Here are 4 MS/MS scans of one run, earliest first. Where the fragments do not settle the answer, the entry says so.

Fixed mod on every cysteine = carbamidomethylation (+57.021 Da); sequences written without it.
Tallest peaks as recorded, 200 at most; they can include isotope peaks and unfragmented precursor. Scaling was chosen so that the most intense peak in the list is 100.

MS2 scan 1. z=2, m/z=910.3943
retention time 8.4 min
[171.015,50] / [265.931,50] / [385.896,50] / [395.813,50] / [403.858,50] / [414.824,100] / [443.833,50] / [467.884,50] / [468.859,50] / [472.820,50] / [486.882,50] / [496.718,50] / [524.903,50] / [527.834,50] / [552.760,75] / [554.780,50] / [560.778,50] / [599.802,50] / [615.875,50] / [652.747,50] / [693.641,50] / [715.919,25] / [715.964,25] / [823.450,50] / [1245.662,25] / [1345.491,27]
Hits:
1) FAAGFSNCCKDSGWGR, 0.60
Fragment matches:
mz,ion
1345.491,b12

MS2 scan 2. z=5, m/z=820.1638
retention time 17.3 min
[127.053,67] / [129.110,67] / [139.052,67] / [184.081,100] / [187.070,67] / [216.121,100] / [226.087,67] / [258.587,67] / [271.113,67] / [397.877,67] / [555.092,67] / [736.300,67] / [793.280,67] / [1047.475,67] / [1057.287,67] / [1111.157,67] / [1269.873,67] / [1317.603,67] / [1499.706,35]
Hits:
1) (pyro)-QNGDGFGTSLSYDFGGSDFAVSGAYTHSDRTNEQNQQR, 0.60
Fragment matches:
mz,ion
216.121,y3^2+
226.087,b2
1047.475,b11

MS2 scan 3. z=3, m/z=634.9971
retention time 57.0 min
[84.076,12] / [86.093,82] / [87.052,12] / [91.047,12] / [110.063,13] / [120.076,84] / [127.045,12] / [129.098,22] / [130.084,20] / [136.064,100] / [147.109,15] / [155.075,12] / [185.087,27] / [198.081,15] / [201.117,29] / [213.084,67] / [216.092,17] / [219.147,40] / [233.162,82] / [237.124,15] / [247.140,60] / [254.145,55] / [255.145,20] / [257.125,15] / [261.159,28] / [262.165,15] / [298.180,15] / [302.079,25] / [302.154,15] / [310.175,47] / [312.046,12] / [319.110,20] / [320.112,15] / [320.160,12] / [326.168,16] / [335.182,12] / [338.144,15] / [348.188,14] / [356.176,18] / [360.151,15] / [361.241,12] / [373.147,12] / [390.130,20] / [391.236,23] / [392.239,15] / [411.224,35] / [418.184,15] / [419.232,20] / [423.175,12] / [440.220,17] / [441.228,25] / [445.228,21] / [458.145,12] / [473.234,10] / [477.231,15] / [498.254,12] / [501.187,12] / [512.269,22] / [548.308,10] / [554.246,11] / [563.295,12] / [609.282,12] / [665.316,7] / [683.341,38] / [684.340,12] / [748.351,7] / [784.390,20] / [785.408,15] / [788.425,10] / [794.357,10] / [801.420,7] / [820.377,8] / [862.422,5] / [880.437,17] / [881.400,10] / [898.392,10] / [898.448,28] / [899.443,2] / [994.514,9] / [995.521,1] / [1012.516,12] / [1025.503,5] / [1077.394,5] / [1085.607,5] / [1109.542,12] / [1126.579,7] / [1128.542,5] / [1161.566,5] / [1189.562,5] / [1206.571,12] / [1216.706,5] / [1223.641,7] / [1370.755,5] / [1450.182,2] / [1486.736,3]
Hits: no reliable match

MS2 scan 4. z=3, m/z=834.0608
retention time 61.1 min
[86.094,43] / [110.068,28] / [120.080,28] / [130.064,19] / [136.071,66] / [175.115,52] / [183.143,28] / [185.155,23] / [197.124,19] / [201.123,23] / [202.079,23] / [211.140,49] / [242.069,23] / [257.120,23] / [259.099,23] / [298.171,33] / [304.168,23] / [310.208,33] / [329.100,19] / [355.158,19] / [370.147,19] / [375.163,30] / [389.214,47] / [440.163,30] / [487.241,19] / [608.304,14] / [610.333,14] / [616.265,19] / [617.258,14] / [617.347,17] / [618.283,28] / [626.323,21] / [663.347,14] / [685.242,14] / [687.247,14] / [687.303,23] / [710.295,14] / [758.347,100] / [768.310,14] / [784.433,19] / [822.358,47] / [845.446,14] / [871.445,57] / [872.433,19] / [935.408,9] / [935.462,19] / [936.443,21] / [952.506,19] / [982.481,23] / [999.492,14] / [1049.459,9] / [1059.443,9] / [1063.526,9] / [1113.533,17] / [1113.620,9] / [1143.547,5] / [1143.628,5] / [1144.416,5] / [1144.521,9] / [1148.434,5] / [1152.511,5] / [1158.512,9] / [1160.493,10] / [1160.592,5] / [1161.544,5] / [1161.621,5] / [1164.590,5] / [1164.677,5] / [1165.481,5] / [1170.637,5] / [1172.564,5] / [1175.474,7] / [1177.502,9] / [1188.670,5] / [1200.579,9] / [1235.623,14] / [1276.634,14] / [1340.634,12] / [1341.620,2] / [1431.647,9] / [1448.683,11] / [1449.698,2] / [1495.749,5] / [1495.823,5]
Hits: no confident match

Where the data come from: Phosphopeptide enrichment by HAMMOC (hydroxy acid-modified metal oxide chromatography) followed by LC-MS/MS; some runs analyse a precipitate fraction. Digestion was done with trypsin.